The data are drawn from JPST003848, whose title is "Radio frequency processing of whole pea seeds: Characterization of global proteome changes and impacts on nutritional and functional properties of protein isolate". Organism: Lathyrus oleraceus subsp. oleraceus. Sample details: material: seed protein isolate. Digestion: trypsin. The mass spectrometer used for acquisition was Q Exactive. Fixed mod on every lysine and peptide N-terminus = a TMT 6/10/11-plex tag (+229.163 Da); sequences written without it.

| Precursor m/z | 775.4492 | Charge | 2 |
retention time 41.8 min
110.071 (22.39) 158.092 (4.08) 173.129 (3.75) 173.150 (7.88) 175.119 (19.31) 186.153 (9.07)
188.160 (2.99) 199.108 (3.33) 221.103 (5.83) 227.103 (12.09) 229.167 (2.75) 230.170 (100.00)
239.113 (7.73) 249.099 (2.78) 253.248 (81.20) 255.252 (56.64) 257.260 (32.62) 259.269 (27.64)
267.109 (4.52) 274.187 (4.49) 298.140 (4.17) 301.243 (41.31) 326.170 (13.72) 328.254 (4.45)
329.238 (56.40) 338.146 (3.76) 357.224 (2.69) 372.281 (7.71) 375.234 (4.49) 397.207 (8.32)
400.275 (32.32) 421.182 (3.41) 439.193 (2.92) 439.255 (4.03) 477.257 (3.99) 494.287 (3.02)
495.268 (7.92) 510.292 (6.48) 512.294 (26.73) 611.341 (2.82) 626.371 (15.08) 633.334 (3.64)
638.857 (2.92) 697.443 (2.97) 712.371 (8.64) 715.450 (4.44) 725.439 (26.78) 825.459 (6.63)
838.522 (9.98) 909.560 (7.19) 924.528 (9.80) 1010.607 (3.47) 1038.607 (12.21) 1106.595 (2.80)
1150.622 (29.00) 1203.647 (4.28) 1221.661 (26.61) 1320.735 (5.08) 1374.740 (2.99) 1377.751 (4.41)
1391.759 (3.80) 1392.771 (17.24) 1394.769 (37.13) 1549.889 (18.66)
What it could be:
1) VAPEVIAEHTVR: 99%
Chemical formula: C66[13C]4H117N18[15N]O20
Calculated mass: 1548.8827 Da
Error: +0.8 ppm
Matched intensity: 65%
Cleavages seen: 10 of 11
Observed mass: 1548.884 Da
Stretches of unproven order: P3-E4
Fragment assignments: 175.119 -> y1; 274.187 -> y2; 375.234 -> y3; 512.294 -> y4; 712.371 -> y6; 825.459 -> y7; 924.528 -> y8; 1150.622 -> y10; 1221.661 -> y11; 329.238 -> b1; 400.275 -> b2; 626.371 -> b4; 725.439 -> b5; 838.522 -> b6; 909.560 -> b7; 1038.607 -> b8; 638.857 -> b10++; 158.092 -> y1-NH3; 357.224 -> y3-H2O; 494.287 -> y4-H2O; 495.268 -> y4-NH3; 1203.647 -> y11-H2O; 301.243 -> a1; 372.281 -> a2; 697.443 -> a5; 1010.607 -> a8; 1549.889 -> p; 199.108 -> PE-CO internal; 221.103 -> HT-H2O internal; 227.103 -> PE internal; 239.113 -> HT internal; 249.099 -> EH-H2O internal; 267.109 -> EH internal; 298.140 -> APE internal; 326.170 -> PEV internal; 338.146 -> AEH internal; 397.207 -> APEV internal; 439.193 -> AEHT internal; 439.255 -> PEVI internal; 510.292 -> PEVIA internal; 110.071 -> immonium H; 230.170 -> tag ion